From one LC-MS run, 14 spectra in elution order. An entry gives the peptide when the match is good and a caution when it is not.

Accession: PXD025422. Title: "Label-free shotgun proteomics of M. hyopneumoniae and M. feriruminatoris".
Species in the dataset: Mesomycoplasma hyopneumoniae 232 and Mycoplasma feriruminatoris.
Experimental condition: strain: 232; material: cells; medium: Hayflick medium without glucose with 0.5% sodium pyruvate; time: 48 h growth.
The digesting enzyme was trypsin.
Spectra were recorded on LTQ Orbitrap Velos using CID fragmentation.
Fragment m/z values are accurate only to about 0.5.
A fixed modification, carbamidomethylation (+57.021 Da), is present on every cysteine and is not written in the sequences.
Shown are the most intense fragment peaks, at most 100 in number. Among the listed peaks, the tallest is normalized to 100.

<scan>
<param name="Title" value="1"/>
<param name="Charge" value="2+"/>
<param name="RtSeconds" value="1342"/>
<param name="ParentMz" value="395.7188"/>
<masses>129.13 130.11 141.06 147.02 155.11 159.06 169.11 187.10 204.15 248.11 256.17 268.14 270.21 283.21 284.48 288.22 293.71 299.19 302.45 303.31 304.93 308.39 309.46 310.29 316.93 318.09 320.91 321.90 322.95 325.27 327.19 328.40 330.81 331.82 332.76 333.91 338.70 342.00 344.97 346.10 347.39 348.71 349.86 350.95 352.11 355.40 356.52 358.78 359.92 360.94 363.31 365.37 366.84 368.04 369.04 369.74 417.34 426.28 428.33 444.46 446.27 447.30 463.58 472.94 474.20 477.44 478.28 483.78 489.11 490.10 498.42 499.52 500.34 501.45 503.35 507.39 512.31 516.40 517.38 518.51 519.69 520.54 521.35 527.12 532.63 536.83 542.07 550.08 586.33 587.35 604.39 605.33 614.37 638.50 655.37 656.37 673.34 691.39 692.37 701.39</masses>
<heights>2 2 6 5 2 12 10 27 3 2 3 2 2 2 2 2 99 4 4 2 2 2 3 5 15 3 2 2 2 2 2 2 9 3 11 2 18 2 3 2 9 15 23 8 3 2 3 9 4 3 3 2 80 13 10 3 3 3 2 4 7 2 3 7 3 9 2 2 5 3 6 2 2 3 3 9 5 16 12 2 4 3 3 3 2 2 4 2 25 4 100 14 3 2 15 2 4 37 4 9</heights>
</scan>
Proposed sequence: VSSAELGK
Confidence in the match: 0.98
Runners-up: none
Error: -0.2 ppm; Order not fixed by the main ion series: S3-E5, G7-K8
Marked peaks: y1-17 (130.11) | a2 (159.06) | b2-18 (169.11) | b2 (187.10) | y2 (204.15) | b3-18 (256.17) | y6-18^2 (293.71) | y3-18 (299.19) | b5 (474.20) | y5-17 (500.34) | y6-18 (586.33) | y6 (604.39) | y6 M+1 (605.33) | y7-18 (673.34) | y7 (691.39) | y7 M+1 (692.37)

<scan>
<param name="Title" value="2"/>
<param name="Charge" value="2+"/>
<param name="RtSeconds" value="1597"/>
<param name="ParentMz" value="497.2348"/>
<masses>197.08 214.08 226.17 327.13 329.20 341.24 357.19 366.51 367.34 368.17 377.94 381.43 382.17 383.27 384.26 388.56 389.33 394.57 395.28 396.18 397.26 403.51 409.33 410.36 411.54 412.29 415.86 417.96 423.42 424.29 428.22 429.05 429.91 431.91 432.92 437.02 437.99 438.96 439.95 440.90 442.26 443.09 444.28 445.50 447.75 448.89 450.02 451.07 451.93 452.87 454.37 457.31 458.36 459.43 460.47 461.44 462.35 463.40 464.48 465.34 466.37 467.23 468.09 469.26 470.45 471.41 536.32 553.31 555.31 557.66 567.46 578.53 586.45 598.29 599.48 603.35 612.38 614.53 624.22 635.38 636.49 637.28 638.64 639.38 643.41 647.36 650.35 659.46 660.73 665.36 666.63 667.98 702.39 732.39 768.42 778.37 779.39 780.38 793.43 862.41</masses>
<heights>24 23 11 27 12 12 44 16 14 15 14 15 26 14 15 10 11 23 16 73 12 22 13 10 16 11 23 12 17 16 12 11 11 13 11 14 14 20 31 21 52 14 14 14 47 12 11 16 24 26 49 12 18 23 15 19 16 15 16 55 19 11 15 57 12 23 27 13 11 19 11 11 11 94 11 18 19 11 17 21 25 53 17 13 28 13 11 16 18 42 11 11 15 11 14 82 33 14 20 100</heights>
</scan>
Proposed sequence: no reliable match

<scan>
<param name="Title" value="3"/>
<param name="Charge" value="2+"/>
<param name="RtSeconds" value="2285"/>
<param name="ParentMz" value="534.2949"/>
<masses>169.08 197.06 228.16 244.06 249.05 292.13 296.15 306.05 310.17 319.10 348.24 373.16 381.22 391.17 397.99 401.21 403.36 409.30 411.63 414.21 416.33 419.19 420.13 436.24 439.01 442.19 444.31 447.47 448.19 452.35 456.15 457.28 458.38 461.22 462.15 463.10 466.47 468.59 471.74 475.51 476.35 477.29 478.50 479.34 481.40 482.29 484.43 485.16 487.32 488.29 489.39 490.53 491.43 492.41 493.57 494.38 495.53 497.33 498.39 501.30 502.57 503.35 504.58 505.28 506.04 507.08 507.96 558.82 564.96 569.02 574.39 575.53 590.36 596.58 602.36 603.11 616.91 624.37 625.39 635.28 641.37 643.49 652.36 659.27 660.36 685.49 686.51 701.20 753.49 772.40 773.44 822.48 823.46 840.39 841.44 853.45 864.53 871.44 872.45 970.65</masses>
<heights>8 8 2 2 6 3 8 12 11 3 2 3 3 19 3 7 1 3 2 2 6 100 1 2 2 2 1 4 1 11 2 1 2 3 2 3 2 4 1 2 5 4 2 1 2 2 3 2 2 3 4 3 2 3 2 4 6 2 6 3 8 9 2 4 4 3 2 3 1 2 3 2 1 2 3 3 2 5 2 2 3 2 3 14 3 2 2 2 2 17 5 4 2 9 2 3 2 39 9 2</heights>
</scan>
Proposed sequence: unassigned

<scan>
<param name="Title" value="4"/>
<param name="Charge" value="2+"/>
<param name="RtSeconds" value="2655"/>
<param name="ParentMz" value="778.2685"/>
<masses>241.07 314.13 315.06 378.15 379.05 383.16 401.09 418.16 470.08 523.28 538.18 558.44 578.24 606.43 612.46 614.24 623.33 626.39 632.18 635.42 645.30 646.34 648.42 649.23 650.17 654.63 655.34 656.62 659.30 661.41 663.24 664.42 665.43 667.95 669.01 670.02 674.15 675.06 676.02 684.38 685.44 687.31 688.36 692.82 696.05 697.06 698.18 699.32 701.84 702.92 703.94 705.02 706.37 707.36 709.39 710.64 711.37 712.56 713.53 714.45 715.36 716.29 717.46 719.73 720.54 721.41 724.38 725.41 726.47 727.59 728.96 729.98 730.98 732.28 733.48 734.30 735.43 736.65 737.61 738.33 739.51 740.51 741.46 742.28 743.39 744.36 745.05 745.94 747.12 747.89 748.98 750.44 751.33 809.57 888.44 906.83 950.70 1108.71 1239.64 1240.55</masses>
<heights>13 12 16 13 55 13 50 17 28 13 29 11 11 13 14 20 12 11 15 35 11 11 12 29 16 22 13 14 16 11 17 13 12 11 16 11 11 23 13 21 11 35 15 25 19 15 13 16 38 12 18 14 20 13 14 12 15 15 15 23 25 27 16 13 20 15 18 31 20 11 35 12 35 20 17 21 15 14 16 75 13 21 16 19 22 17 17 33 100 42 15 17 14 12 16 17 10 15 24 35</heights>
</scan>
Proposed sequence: none found

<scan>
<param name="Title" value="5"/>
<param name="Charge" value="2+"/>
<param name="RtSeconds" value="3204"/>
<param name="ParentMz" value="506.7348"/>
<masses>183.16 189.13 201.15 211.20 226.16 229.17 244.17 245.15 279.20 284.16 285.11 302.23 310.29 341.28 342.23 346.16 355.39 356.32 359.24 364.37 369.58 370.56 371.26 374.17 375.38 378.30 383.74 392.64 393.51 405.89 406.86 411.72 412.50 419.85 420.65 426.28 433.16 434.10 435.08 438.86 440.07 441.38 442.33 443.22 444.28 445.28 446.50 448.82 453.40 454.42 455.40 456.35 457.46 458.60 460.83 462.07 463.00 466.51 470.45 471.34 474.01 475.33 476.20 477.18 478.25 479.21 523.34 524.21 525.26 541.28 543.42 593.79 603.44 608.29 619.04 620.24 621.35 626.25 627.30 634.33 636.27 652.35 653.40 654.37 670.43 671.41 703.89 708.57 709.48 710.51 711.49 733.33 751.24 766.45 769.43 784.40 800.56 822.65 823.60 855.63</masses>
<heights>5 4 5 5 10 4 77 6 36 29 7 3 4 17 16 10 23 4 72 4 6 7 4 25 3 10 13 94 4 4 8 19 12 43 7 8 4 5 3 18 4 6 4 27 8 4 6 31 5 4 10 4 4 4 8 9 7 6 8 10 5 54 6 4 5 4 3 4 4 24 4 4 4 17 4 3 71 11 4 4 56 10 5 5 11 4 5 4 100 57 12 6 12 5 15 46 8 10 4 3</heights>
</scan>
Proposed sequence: EVYDFDPK
Confidence in the match: 0.65
Runners-up: anything else (0.35)
Marked peaks: a2 (201.15) | b2-18 (211.20) | y2-18 (226.16) | b2 (229.17) | y2 (244.17) | y3-18 (341.28) | y3 (359.24) | b3-18 (374.17) | y6^2 (392.64) | y5 (621.35) | b5-18 (636.27) | y6-18 (766.45) | b6 (769.43) | y6 (784.40)

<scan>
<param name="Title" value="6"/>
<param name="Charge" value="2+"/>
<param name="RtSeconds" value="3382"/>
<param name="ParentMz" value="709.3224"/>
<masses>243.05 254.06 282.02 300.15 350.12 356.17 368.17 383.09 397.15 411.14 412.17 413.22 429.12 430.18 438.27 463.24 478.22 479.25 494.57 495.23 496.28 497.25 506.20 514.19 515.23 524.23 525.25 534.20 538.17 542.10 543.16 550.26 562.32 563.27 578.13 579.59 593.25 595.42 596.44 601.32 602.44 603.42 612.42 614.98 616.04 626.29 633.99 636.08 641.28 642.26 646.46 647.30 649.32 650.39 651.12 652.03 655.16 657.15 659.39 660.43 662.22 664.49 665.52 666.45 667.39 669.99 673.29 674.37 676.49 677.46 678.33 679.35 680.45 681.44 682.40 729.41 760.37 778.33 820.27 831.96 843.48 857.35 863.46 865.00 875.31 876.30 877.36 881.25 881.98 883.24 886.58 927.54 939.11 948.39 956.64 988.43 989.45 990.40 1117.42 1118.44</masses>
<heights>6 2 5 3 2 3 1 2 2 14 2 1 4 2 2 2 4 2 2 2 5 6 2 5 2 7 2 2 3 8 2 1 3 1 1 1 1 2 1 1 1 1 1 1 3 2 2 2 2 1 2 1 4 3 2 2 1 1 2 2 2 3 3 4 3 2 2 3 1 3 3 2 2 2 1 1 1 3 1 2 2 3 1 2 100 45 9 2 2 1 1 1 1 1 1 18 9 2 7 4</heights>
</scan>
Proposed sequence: no reliable match

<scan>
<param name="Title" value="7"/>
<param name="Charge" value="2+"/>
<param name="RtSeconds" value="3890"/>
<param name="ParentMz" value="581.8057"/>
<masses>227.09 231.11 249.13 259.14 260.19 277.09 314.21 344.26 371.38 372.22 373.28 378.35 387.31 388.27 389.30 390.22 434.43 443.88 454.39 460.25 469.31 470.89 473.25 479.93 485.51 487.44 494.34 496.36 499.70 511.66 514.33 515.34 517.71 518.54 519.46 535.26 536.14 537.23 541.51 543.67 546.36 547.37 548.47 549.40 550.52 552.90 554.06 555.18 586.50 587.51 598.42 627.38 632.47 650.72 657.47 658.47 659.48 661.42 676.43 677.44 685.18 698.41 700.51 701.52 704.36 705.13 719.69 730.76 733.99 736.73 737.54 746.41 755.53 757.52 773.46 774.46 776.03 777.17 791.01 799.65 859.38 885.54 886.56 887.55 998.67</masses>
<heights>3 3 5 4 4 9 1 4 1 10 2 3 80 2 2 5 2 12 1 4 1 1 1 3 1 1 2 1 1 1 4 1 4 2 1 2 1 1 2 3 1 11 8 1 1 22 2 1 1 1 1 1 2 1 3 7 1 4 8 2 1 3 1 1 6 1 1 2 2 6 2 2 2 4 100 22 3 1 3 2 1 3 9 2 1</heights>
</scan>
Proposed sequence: EFLPESAELK
Confidence in the match: 0.98
Runners-up: none
Error: +4.4 ppm; Order not fixed by the main ion series: E1-F2, E8-K10
Marked peaks: a2 (249.13) | b2-18 (259.14) | b2 (277.09) | b3-18 or y3-17 (372.22) | y7^2 (387.31) | y3 (389.30) | b3 (390.22) | y8^2 (443.88) | y4 (460.25) | y5 (547.37) | y6-18 (658.47) | y6-18 M+1 (659.48) | y6 (676.43) | y6 M+1 (677.44) | a7 (746.41) | y7-18 (755.53) | y7 (773.46) | b7 (774.46) | b8-18 (885.54) | y8 (886.56) | y8 M+1 (887.55)

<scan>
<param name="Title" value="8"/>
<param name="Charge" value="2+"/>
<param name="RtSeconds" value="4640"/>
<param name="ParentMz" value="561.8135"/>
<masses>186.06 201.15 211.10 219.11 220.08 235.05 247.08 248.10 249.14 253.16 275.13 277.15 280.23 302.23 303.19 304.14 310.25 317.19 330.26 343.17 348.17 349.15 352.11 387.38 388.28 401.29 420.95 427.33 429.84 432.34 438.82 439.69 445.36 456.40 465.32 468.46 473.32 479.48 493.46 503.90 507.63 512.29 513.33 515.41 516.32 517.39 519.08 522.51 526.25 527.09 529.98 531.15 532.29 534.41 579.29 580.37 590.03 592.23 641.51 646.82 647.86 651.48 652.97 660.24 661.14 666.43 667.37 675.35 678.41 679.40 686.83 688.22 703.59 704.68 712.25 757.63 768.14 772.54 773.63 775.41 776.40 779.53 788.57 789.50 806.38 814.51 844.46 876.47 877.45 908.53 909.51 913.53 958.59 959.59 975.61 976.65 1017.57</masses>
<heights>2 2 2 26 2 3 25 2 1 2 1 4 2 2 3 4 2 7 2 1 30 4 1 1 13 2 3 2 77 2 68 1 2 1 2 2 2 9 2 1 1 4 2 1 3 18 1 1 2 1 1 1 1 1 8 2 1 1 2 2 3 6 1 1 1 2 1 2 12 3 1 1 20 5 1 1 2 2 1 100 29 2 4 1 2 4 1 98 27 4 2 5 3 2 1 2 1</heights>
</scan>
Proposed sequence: FVTPVFDGIK
Confidence in the match: 0.98
Runners-up: none
Error: +0.3 ppm; Order not fixed by the main ion series: F1-V2, F6-D7, G8-K10
Marked peaks: a2 (219.11) | b2 (247.08) | y3 (317.19) | b3-18 (330.26) | b3 (348.17) | y7^2 (388.28) | b4-18 (427.33) | y8-18^2 (429.84) | y8^2 (438.82) | b4 (445.36) | y9-18^2 (479.48) | a5 (516.32) | y5 (579.29) | y5 M+1 (580.37) | y6 (678.41) | y6 M+1 (679.40) | y7 (775.41) | y7 M+1 (776.40) | y8 (876.47) | y8 M+1 (877.45)

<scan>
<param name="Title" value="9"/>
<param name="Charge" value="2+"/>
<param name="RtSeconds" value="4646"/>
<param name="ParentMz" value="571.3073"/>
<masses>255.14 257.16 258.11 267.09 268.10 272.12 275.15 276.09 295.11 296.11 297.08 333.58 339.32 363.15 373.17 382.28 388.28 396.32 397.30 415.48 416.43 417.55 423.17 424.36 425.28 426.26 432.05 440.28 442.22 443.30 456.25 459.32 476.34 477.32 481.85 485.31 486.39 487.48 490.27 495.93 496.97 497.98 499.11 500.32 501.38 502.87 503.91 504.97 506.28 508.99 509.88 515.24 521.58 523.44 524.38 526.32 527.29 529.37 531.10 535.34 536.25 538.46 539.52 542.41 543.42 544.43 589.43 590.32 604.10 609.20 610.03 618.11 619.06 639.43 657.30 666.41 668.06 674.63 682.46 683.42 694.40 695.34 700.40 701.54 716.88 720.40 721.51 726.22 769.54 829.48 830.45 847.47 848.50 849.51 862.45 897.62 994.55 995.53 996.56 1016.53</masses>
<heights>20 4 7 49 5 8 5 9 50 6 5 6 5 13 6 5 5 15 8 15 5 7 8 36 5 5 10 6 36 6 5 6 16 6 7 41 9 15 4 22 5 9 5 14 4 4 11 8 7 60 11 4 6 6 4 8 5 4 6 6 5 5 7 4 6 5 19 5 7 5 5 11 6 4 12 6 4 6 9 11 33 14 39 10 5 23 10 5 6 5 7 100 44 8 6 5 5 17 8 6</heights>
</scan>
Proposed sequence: FFFQSPIQK
Confidence in the match: 0.90
Runners-up: none
Error: +2.9 ppm; Order not fixed by the main ion series: Q4-S5
Marked peaks: y2-18 (257.16) | y2-17 (258.11) | a2 (267.09) | y2 (275.15) | b2 (295.11) | y3 (388.28) | y7^2 (424.36) | b3 (442.22) | b3 M+1 (443.30) | y4 (485.31) | y4 M+1 (486.39) | y8^2 (497.98) | b5 (657.30) | y6-17 (683.42) | y6 (700.40) | y6 M+1 (701.54) | y7-18 (829.48) | y7-17 (830.45) | y7 (847.47) | y7 M+1 (848.50) | y8 (994.55) | b8 (995.53) | b8 M+1 (996.56)

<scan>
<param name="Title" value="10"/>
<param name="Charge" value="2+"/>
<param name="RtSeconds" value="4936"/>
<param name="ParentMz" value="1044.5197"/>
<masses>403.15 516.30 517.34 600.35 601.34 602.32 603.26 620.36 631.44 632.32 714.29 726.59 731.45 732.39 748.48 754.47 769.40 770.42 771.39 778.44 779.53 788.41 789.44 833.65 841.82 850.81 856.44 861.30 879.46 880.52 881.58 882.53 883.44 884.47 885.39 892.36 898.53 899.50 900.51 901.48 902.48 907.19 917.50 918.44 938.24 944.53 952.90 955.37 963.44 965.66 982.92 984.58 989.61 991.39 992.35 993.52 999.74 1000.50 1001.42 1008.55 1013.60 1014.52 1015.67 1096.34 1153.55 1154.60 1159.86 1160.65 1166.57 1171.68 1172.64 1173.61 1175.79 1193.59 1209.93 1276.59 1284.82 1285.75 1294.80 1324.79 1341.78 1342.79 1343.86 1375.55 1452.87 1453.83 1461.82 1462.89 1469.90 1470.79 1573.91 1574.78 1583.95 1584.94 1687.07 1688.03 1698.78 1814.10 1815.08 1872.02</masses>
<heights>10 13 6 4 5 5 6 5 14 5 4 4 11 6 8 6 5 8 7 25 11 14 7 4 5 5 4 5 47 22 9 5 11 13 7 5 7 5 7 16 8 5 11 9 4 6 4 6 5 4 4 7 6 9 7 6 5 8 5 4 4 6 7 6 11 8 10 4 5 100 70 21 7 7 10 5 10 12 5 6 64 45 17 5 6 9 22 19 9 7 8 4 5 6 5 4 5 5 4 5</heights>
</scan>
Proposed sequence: unknown

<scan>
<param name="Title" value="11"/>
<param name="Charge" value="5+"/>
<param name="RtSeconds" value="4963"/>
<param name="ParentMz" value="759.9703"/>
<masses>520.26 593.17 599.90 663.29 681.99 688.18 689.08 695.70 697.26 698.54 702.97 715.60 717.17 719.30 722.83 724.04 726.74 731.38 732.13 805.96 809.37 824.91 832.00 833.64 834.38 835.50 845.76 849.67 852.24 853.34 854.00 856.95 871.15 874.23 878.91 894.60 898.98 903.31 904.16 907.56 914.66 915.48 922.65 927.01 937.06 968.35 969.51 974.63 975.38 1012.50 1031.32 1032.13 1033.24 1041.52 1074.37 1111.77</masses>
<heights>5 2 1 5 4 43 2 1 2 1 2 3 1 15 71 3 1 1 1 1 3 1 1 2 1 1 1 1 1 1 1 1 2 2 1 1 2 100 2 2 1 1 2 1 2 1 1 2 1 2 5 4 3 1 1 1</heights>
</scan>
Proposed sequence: no peptide assigned

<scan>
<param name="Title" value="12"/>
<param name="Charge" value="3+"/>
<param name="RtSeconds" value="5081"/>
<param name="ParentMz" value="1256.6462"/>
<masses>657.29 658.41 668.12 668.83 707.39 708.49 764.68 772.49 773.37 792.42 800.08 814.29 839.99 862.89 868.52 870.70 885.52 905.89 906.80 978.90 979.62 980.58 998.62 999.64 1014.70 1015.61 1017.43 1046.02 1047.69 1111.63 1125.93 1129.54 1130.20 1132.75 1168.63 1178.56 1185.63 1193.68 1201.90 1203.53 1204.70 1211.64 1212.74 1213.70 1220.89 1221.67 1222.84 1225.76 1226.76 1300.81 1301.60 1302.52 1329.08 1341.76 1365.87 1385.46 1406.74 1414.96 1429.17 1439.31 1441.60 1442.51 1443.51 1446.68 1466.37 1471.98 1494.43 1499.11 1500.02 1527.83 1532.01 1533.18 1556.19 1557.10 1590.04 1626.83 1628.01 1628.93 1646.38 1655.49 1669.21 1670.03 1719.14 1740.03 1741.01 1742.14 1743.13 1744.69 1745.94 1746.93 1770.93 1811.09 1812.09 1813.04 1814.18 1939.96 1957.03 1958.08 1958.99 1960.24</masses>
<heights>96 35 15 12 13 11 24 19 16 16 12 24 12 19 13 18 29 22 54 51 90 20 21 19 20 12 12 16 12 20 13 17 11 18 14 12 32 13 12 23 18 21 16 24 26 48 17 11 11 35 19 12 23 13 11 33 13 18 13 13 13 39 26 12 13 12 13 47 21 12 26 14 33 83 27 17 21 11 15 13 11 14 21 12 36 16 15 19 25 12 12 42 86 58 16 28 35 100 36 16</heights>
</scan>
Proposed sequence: not identified

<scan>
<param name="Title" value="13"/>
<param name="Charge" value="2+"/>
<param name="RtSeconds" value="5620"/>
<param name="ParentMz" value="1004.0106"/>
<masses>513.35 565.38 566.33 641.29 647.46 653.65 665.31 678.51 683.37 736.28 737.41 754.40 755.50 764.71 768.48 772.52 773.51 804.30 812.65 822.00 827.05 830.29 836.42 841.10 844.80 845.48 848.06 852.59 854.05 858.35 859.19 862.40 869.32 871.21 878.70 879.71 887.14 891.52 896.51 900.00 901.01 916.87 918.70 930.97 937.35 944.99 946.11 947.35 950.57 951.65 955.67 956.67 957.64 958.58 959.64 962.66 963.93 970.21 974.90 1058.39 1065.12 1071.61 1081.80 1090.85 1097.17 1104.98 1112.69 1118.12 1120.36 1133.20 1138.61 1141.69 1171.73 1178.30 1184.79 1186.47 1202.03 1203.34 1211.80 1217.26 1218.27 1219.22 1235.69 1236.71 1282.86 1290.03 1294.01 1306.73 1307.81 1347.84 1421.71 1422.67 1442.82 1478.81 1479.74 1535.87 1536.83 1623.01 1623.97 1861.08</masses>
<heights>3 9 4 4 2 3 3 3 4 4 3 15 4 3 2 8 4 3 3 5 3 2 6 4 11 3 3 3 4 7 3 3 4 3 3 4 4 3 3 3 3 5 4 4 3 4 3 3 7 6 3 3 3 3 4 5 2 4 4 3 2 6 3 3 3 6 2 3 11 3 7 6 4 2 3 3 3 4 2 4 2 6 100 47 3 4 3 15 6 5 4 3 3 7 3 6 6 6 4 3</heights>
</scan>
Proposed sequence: unassigned

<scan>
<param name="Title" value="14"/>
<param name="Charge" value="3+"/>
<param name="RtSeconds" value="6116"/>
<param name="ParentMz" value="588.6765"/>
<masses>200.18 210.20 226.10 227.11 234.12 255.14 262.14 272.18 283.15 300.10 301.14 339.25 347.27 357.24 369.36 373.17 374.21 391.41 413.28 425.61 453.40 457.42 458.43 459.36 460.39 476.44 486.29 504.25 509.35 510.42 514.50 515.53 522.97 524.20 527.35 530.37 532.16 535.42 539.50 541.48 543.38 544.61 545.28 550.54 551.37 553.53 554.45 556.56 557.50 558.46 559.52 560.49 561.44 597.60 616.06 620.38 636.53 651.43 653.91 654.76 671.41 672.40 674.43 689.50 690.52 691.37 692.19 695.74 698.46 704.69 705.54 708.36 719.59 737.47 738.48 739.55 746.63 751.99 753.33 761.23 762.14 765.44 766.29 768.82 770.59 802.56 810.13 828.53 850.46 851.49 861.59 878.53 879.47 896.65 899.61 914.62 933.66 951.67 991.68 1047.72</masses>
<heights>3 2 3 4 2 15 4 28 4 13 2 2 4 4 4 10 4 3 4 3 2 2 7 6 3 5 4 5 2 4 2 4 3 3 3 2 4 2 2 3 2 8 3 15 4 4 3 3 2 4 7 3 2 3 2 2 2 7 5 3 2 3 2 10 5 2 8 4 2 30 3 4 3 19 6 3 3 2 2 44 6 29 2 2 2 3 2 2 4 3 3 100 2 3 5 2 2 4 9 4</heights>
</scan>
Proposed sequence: DKLTILETLYDLAKK
Confidence in the match: 0.95
Runners-up: none
Error: -0.2 ppm; Order not fixed by the main ion series: T4-E7, Y10-K15
Marked peaks: b3 (357.24) | y14^3 (550.54) | y12^2 (704.69) | y6 (737.47) | y6 M+1 (738.48) | y13^2 (761.23) | y7 (850.46) | y7 M+1 (851.49) | b8 (914.62) | y8 (951.67)